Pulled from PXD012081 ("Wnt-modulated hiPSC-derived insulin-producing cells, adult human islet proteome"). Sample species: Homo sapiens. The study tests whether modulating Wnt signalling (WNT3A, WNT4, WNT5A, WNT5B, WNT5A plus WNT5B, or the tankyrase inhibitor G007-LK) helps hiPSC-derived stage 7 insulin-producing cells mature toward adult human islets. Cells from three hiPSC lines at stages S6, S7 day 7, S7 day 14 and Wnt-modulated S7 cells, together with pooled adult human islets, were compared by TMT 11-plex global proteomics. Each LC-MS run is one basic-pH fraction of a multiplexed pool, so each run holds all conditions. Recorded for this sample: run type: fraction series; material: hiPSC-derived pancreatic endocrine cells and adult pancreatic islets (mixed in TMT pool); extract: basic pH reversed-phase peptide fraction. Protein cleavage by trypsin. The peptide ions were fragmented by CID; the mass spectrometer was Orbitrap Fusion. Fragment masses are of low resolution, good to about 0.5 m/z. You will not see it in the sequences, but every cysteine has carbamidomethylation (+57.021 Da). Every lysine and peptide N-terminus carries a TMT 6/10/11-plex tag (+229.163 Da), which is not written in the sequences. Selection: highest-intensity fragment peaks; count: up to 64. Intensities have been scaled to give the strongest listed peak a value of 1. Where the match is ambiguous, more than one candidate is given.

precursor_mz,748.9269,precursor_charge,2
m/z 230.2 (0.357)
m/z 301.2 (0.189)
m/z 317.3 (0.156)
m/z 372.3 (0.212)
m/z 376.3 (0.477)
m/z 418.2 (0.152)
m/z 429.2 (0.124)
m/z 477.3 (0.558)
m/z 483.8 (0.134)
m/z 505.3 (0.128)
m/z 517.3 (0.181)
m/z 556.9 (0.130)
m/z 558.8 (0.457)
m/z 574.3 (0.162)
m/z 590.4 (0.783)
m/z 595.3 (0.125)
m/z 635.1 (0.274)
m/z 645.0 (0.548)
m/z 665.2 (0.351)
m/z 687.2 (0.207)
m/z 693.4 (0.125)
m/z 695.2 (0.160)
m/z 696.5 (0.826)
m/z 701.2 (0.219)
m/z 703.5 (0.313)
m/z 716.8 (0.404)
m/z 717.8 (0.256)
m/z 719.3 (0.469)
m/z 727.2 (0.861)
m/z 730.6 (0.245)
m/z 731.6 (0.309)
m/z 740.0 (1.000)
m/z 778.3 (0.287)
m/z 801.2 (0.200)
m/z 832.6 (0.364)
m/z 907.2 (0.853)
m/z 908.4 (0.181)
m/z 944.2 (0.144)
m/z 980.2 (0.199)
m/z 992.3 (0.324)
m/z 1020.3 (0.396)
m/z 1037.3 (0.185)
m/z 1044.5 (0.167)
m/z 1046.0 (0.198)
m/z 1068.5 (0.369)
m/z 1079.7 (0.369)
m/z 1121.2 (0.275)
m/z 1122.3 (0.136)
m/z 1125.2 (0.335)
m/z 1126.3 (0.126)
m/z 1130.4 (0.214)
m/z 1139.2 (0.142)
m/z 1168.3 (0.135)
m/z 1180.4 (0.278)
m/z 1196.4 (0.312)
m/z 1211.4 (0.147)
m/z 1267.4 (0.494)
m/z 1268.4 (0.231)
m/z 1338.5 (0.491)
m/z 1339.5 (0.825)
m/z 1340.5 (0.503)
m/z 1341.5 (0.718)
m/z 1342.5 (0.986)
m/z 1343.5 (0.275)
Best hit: STSCLELTK
How sure: near certain
Mods: only the fixed ones | Molecular formula: C58[13C]8H115N13[15N]2O21S | Calculated mass: 1495.8322 Da | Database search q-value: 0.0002 | Protein: Metal transporter CNNM4 (CNNM4, Q6P4Q7) | Protein's organism: Homo sapiens
Interpreted peaks:
m/z 230.2 (0.357) [?]
m/z 301.2 (0.189) [?]
m/z 317.3 (0.156) [b1]
m/z 372.3 (0.212) [?]
m/z 376.3 (0.477) [y1]
m/z 418.2 (0.152) [b2]
m/z 429.2 (0.124) [?]
m/z 477.3 (0.558) [y2 or a3]
m/z 483.8 (0.134) [?]
m/z 505.3 (0.128) [b3]
m/z 517.3 (0.181) [?]
m/z 556.9 (0.130) [?]
m/z 558.8 (0.457) [?]
m/z 574.3 (0.162) [?]
m/z 590.4 (0.783) [y3]
m/z 595.3 (0.125) [?]
m/z 635.1 (0.274) [?]
m/z 645.0 (0.548) [?]
m/z 665.2 (0.351) [b4]
m/z 687.2 (0.207) [?]
m/z 693.4 (0.125) [?]
m/z 695.2 (0.160) [?]
m/z 696.5 (0.826) [?]
m/z 701.2 (0.219) [?]
m/z 703.5 (0.313) [?]
m/z 716.8 (0.404) [?]
m/z 717.8 (0.256) [?]
m/z 719.3 (0.469) [y4]
m/z 727.2 (0.861) [?]
m/z 730.6 (0.245) [?]
m/z 731.6 (0.309) [?]
m/z 740.0 (1.000) [precursor-H2O^2+]
m/z 778.3 (0.287) [b5]
m/z 801.2 (0.200) [?]
m/z 832.6 (0.364) [y5]
m/z 907.2 (0.853) [b6]
m/z 908.4 (0.181) [b6 iso1]
m/z 944.2 (0.144) [?]
m/z 980.2 (0.199) [?]
m/z 992.3 (0.324) [y6]
m/z 1020.3 (0.396) [?]
m/z 1037.3 (0.185) [?]
m/z 1044.5 (0.167) [?]
m/z 1046.0 (0.198) [?]
m/z 1068.5 (0.369) [?]
m/z 1079.7 (0.369) [y7]
m/z 1121.2 (0.275) [?]
m/z 1122.3 (0.136) [?]
m/z 1125.2 (0.335) [?]
m/z 1126.3 (0.126) [?]
m/z 1130.4 (0.214) [?]
m/z 1139.2 (0.142) [?]
m/z 1168.3 (0.135) [?]
m/z 1180.4 (0.278) [?]
m/z 1196.4 (0.312) [?]
m/z 1211.4 (0.147) [?]
m/z 1267.4 (0.494) [?]
m/z 1268.4 (0.231) [?]
m/z 1338.5 (0.491) [?]
m/z 1339.5 (0.825) [?]
m/z 1340.5 (0.503) [?]
m/z 1341.5 (0.718) [?]
m/z 1342.5 (0.986) [?]
m/z 1343.5 (0.275) [?]